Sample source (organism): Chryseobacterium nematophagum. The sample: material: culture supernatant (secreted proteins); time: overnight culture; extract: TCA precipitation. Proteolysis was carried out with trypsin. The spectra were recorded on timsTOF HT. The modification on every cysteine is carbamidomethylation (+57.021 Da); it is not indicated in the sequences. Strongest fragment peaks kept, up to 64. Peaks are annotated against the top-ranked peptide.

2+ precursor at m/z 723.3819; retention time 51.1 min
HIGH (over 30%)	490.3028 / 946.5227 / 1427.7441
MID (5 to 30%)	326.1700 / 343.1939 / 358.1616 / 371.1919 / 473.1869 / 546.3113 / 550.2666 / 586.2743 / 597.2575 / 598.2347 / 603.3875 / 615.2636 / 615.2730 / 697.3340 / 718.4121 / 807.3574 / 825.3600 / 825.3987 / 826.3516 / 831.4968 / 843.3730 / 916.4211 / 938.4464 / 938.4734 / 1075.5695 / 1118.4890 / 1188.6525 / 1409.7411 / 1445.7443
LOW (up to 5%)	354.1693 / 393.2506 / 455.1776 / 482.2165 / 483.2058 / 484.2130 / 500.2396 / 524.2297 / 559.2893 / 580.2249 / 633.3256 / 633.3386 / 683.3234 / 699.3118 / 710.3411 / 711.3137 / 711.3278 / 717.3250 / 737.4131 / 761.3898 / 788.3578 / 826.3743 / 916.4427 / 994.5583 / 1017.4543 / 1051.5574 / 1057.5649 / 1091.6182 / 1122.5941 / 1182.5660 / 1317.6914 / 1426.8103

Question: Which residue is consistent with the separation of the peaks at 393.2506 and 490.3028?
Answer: Taking the difference yields 97.0522, in agreement with proline (P), residue mass 97.0528.

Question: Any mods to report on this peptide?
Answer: The answer is no.

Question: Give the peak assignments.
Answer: [(326.17, "int. DIP"), (343.19, "a3"), (354.17, "b3-NH3"), (358.16, "int. IED"), (371.19, "b3"), (393.25, "y3"), (473.19, "int. EDLD"), (483.21, "b4-NH3"), (490.30, "y4"), (500.24, "b4"), (597.26, "b5-H2O"), (598.23, "b5-NH3"), (603.39, "y5"), (615.26, "b5"), (710.34, "b6-H2O"), (711.31, "b6-NH3"), (718.41, "y6"), (825.36, "b7-H2O"), (826.35, "b7-NH3"), (831.50, "y7"), (843.37, "b7"), (938.45, "b8-H2O"), (946.52, "y8"), (1057.56, "y9-H2O"), (1075.57, "y9"), (1182.57, "b10-H2O"), (1188.65, "y10"), (1317.69, "y11"), (1445.74, "precursor")]

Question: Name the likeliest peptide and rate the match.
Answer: {"QEIEDLDIPFVK": 0.99}

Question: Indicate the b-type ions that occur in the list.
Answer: b3, b4, b5 and b7.